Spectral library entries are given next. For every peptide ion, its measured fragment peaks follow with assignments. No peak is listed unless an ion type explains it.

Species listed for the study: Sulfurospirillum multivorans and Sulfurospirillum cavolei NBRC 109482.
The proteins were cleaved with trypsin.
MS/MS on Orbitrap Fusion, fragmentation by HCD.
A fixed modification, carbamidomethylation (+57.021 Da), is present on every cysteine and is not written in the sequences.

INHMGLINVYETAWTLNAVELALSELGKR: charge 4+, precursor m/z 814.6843
110.071(16) imm H
136.076(56) imm Y
159.092(27) imm W
175.119(22) y1
228.134(16) b2
299.171(11) internal LNA
360.236(9) y3
496.771(20) b9^2+
666.340(20) b6
689.392(21) y6
700.399(22) y13^2+
756.941(24) y14^2+
757.443(30) y14^2+ isotope
779.424(19) b7
802.480(26) y7
807.465(31) y15^2+
807.967(46) y15^2+ isotope
873.518(26) y8
891.998(19) y16-17^2+
893.467(55) b8
900.504(100) y16^2+
936.024(25) y17^2+
986.547(36) y18^2+
986.601(20) y9
992.535(54) b9
1051.069(23) y19^2+
1115.643(43) y10
1132.602(17) y20^2+
1214.709(33) y11
1285.751(15) y12
1399.792(15) y13
How sure: almost certain

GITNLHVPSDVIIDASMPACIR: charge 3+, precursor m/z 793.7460
110.071(3) imm H
141.102(2) internal PA-28
143.118(5) a2
169.097(4) internal PA
171.113(4) b2
175.119(7) y1
199.180(7) internal II-28
201.123(3) internal ID-28
215.139(2) internal IT
227.175(5) internal II
228.134(5) internal NL
229.118(7) internal ID
256.093(2) internal DAS-18
271.176(3) y2-17
274.103(2) internal DAS
300.155(3) y5-17^2+
308.665(5) y5^2+
329.128(3) internal PAC
342.202(5) internal IID
369.177(4) b4-17
399.187(2) internal VPSD
448.234(2) y3
517.767(9) b10^2+
558.296(3) b11-18^2+
558.789(2) b11-17^2+
567.301(16) b11^2+
599.297(5) y5-17
616.324(100) y5
623.843(9) b12^2+
636.347(6) b6
707.421(4) a7
718.387(2) b7-17
735.415(35) b7
737.898(2) b14^2+
747.365(21) y6
834.397(37) y7
905.434(23) y8
1002.451(3) y9-18
1020.460(40) y9
1034.526(14) b10
1115.530(2) y10-18
1133.542(10) y10
1133.596(34) b11
1246.682(20) b12
How sure: almost certain

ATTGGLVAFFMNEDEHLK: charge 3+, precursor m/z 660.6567
110.071(9) imm H
120.081(100) imm F
129.102(23) y1-18
130.086(13) y1-17
143.118(6) internal GL-28
145.097(51) a2
147.113(16) y1
155.082(17) b2-18
159.077(11) internal TG
171.113(9) internal GL
173.092(39) b2
216.098(27) internal TGG
219.113(6) internal AF
228.134(20) internal GGL
256.129(15) b3-18
260.197(10) y2
270.181(7) internal GLV
318.181(6) internal VAF
327.203(8) internal GGLV
329.182(24) internal TGGL
366.181(6) internal AFF
397.256(17) y3
465.247(6) internal VAFF
508.230(6) y8^2+
526.299(16) y4
581.764(10) y9^2+
641.327(19) y5
653.363(6) b8-18
655.299(7) y10^2+
690.818(7) y11^2+
691.319(8) y11^2+ isotope
770.370(17) y6
867.385(9) y7-17
884.412(61) y7
998.427(7) y8-17
1015.453(61) y8
1162.521(49) y9
1309.590(33) y10
1380.628(36) y11
How sure: almost certain